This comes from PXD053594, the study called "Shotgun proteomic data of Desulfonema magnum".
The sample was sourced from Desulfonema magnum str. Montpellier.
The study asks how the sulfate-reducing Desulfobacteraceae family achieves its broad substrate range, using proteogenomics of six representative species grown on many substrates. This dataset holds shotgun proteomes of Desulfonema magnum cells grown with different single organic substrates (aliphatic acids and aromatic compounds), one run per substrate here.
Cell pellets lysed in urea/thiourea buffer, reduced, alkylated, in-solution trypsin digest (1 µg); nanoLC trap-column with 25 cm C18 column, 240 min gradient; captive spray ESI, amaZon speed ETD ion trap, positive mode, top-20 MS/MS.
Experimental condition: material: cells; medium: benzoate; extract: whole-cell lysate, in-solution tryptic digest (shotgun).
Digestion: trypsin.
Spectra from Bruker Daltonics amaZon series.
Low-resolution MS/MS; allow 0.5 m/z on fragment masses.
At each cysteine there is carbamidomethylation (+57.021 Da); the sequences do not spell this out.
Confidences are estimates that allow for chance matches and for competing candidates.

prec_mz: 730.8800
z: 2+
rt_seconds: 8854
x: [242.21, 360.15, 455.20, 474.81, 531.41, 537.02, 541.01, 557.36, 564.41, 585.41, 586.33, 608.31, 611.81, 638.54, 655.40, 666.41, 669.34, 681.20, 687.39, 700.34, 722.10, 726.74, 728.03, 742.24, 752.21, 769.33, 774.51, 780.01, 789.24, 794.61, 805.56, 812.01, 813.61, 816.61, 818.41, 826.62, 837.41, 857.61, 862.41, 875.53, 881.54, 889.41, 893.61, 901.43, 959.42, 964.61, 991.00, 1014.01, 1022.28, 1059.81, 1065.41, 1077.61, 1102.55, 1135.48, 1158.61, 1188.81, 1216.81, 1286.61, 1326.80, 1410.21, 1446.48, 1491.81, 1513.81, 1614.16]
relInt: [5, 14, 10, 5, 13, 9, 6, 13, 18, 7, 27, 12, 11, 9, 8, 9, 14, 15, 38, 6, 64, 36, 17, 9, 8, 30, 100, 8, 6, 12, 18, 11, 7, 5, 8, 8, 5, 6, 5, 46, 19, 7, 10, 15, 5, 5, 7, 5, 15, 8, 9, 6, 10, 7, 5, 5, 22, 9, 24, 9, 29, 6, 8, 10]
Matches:
1. IMDLLTPIGFGQR | confident, 99%
Mods: none
Monoisotopic mass: 1459.7857 Da
Intensity explained: 41%
Source protein: Transcription termination factor Rho (rho, A0A975BNJ8)
Protein positions: 158-170
Peak labels:
ion	m/z
b3 or y3	360.15
b4-H2O	455.20
y5	564.41
b5	586.33
b6-H2O	669.34
b6	687.39
parent-H2O^2	722.10
y7	774.51
y8-H2O	857.61
y8	875.53
b11	1158.61
y11	1216.81
b12	1286.61